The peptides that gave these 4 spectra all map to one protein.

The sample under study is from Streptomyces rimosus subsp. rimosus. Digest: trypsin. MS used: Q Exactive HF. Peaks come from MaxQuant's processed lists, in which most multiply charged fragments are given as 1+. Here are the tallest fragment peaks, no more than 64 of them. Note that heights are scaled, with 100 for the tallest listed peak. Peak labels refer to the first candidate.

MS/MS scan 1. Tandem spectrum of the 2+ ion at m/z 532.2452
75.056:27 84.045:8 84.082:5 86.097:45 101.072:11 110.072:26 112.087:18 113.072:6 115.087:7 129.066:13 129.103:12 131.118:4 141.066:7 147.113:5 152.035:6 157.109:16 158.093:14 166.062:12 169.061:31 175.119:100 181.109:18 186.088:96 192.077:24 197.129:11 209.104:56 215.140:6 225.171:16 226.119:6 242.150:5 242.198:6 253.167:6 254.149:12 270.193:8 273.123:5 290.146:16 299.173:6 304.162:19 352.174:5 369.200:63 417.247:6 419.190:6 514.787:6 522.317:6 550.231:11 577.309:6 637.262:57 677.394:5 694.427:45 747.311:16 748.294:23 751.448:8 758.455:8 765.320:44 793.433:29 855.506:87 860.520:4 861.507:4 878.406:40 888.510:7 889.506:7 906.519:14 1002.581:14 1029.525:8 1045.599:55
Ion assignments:
  175.119 y1
  290.146 y2
  419.190 y3
  550.231 y4
  637.262 y5
  765.320 y6
  878.406 y7
  186.088 b2
  299.173 b3
  157.109 y1-H2O
  273.123 y2-NH3
  747.311 y6-H2O
  748.294 y6-NH3
  169.061 b2-NH3
  158.093 a2
  242.150 internal QI
  84.045 Imm-E-H2O
  86.097 Imm-L/I
  101.072 Imm-Q
  112.087 Imm-R-NH3
Sequence: GQIQSMEDR [0.99]

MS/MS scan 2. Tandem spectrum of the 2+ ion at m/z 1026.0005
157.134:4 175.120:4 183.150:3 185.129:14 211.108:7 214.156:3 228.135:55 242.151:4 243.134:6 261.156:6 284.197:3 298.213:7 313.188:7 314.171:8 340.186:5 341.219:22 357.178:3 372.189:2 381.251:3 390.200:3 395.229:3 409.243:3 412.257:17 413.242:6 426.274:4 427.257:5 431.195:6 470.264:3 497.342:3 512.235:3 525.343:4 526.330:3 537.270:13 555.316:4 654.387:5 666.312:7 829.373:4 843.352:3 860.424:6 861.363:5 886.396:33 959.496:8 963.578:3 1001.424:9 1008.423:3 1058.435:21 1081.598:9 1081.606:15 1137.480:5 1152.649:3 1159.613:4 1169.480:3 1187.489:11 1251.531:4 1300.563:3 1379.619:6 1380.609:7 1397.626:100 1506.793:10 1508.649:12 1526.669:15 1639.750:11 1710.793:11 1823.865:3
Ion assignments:
  261.156 y2
  390.200 y3
  537.270 y4
  666.312 y5
  829.373 y6
  886.396 y7
  1001.424 y8
  1187.489 y10
  1300.563 y11
  1397.626 y12
  1526.669 y13
  1639.750 y14
  1710.793 y15
  1823.865 y16
  228.135 b2
  341.219 b3
  412.257 b4
  525.343 b5
  654.387 b6
  372.189 y3-H2O
  1169.480 y10-H2O
  1379.619 y12-H2O
  1380.609 y12-NH3
  1508.649 y13-H2O
  211.108 b2-NH3
  395.229 b4-NH3
  157.134 internal IA-CO
  185.129 internal IA
  214.156 internal QI-CO
  242.151 internal QI
  243.134 internal LE
  298.213 internal IAL
  313.188 internal QIA
  314.171 internal ALE
  340.186 internal LEP
  426.274 internal QIAL
  427.257 internal IALE
  512.235 internal PLEGD
Sequence: VQIALEPLEGDGYEFENK [0.99]

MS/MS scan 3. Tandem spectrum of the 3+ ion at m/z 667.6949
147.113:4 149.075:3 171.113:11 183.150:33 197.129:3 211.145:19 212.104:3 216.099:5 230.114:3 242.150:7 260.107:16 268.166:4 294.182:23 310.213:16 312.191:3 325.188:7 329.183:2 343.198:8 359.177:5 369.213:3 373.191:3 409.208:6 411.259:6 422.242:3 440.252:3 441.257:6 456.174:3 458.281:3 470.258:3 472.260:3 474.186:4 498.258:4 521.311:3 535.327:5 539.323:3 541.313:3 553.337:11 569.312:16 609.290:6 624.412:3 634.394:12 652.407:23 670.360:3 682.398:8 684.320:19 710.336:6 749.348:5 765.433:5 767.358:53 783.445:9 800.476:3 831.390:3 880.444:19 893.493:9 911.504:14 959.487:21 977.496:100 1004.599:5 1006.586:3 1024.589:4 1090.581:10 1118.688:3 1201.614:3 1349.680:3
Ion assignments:
  147.113 y1
  294.182 y2
  409.208 y3
  609.290 y5
  710.336 y6
  767.358 y7
  880.444 y8
  977.496 y9
  1090.581 y10
  1349.680 y12
  171.113 b2
  242.150 b3
  343.198 b4
  440.252 b5
  553.337 b6
  652.407 b7
  783.445 b8
  911.504 b9
  1024.589 b10
  749.348 y7-H2O
  959.487 y9-H2O
  1201.614 y11-NH3
  325.188 b4-H2O
  422.242 b5-H2O
  535.327 b6-H2O
  634.394 b7-H2O
  765.433 b8-H2O
  893.493 b9-H2O
  1006.586 b10-H2O
  624.412 a7
  183.150 internal PI-CO
  211.145 internal PI
  212.104 internal GAT-H2O
  230.114 internal GAT
  260.107 internal MQ
  268.166 internal PIG
  310.213 internal PIV
  312.191 internal TPI
  359.177 internal VMQ
  369.213 internal PIGT
  373.191 internal MQL
  411.259 internal TPIV
  441.257 internal PIVM
  472.260 internal IVMQ
  498.258 internal PIGTE
  569.312 internal PIVMQ
  682.398 internal PIVMQL
Sequence: LGATPIVMQLPIGTEADFK [0.99]

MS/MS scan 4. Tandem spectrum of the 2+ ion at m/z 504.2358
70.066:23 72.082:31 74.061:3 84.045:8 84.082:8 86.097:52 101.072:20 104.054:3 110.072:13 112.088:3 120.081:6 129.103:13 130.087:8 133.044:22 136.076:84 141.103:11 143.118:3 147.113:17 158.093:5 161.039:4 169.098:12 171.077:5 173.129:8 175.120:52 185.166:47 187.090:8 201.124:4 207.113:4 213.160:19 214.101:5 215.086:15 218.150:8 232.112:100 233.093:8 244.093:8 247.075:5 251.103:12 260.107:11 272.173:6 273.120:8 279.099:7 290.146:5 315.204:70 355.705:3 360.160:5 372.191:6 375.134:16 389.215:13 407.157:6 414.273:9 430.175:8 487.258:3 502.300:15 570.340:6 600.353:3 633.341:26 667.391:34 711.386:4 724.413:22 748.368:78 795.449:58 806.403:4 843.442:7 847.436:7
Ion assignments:
  175.120 y1
  290.146 y2
  389.215 y3
  502.300 y4
  633.341 y5
  748.368 y6
  847.436 y7
  260.107 b2
  375.134 b3
  158.093 y1-NH3
  273.120 y2-NH3
  372.191 y3-NH3
  133.044 a1
  232.112 a2
  185.166 internal IV-CO
  213.160 internal IV
  247.075 internal DM
  360.160 internal DMI
  72.082 Imm-V
  86.097 Imm-L/I
  104.054 Imm-M
  112.088 Imm-R-NH3
Sequence: C[Carbamidomethyl]VDMIVDR [0.99]

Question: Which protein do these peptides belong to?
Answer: Elongation factor G (fusA1, A0ABY3Z3I9).

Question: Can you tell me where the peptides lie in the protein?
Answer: CVDMIVDR (152-159), LGATPIVMQLPIGTEADFK (160-178), VQIALEPLEGDGYEFENK (523-540), GQIQSMEDR (641-649).

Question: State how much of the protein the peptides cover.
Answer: 54 of its 706 residues (8%).